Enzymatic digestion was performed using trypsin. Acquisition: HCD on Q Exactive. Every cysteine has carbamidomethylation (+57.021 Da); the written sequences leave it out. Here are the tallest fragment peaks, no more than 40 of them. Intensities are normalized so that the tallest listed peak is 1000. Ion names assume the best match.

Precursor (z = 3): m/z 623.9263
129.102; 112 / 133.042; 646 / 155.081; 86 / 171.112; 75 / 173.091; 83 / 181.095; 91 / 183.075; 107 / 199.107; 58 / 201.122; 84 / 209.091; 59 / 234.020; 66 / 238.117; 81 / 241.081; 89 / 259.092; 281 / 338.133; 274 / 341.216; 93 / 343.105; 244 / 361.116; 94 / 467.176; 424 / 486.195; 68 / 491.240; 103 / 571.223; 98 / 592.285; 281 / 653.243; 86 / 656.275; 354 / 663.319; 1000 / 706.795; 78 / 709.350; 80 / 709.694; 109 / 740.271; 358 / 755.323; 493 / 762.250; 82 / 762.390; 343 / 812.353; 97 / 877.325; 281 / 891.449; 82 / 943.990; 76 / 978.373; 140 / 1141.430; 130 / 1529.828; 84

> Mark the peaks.
467.176 y(3)+ +CCK, 653.243 y(5)+ +GE, 740.271 y(6)+ +S, 877.325 y(7)+ +H, 978.373 y(8)+ +T, 1141.430 y(9)+ +Y, 571.223 y(9)++, 656.275 y(11)++ +GL, 706.795 y(12)++ +T, 755.323 y(13)++ +P, 361.116 b(3)+ +EAC, 129.102 y(1)-H2O+, 183.075 b(2)-H2O+, 343.105 b(3)-H2O+, 173.091 a(2)+, 133.042 imm. C(cam)

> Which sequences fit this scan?
EACPTGLYTHSGECCK (prob. 0.99)

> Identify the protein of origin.
Tumor necrosis factor receptor superfamily member 16 (NGFR, P08138), residues 30 to 45.

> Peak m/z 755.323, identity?
You are looking at y(13)++ at m/z 755.323, which corresponds to the last 13 residues (PTGLYTHSGECCK), charge 2+.

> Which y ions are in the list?
y3, y5, y6, y7, y8, y9, y11, y12 and y13.

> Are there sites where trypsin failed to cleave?
Missed sites: 0.